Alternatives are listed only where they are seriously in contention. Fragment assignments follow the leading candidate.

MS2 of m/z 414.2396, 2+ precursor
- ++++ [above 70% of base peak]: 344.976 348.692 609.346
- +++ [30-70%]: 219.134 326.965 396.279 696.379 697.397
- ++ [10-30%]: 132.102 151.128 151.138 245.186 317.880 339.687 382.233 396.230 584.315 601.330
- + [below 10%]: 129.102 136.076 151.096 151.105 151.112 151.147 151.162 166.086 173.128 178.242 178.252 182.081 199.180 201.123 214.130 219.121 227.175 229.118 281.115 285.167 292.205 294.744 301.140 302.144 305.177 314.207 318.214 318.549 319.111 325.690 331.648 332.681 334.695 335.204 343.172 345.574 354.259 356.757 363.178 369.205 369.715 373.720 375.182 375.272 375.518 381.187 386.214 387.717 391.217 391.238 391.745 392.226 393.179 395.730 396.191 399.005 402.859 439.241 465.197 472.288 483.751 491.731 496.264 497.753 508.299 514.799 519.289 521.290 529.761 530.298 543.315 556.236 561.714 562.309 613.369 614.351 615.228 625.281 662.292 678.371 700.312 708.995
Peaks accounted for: 132.102 y1 +L; 219.134 y2 +S; 543.315 y6; 614.351 y7 +A; 214.130 b2 +GR; 285.167 b3 +A; 439.241 b5 +PG; 496.264 b6 +G; 609.346 b7 +L; 305.177 b7^2; 696.379 b8 +S; 348.692 b8^2; 201.123 y2-H2O; 314.207 y3-H2O; 678.371 b8-H2O; 339.687 b8-H2O^2
Peptide matches: {"GRAPGGLSL": "99%"}
Modifications: none; Formula: C35H62N12O11; Error: -1.8 ppm; Intensity explained: 40%; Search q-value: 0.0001; Protein: Transcription factor JunB (JUNB, P17275); Position in protein: 21-29; Species: Homo sapiens

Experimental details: The sample under study is from Homo sapiens. Sample details: material: CD34-enriched hematopoietic progenitor cells from mobilized blood; clinical group: benign (no hematological malignancy); extract: HLA class I peptides (W6/32 immunoaffinity); method: nano-LC-MS/MS, Orbitrap Fusion Lumos, CID, positive. Measurement was carried out with no protease digestion. Note that fragmentation was by CID.